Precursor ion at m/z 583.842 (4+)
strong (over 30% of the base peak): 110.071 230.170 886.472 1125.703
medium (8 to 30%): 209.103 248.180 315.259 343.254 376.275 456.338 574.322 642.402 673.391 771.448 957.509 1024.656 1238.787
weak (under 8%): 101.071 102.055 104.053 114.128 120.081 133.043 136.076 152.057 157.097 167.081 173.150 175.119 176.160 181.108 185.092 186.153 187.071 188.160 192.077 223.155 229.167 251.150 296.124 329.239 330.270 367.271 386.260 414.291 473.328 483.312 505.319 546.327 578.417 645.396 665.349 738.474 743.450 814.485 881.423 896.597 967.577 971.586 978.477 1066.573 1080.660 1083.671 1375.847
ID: (tmt)-LLEGEDAHLTQYK(tmt)K(tmt)
Match confidence: 0.99
Modifications: a TMT 6/10/11-plex tag on the N-terminus, a TMT 6/10/11-plex tag on K13 and a TMT 6/10/11-plex tag on K14; Calculated mass: 2331.3407 Da; Protein match: Keratin, type I cytoskeletal 17 (KRT17, Q04695); Residues: 387-400; Protein's organism: Homo sapiens; Order not shown by the fragments: E3-G4
Ions assigned: 376.275: y1 +K(tmt) | 367.271: y2^2 +K(tmt) | 896.597: y3 +Y | 1024.656: y4 +Q | 1125.703: y5 +T | 1238.787: y6 +L | 1375.847: y7 +H | 343.254: b1 +(tmt)-L | 456.338: b2 +L | 642.402: b4 +EG | 771.448: b5 +E | 886.472: b6 +D | 957.509: b7 +A | 315.259: a1 | 743.450: a5 | 181.108: internal-AH-CO | 187.071: internal-EG | 209.103: internal-AH | 223.155: internal-HL-CO | 251.150: internal-HL | 101.071: imm(Q) | 102.055: imm(E) | 110.071: imm(H) | 136.076: imm(Y) | 230.170: whole tag

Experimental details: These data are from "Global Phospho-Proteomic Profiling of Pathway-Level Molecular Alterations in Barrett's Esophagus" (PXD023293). The material is from Homo sapiens. Conditions of this sample: material: esophageal biopsy; multiplexed: Barrett's esophagus, paired adjacent normal and non-Barrett's control biopsies. For digestion, trypsin was used. The experiment used Q Exactive HF-X as its mass spectrometer. Fragments with a clear isotope pattern were recalculated as singly charged ions.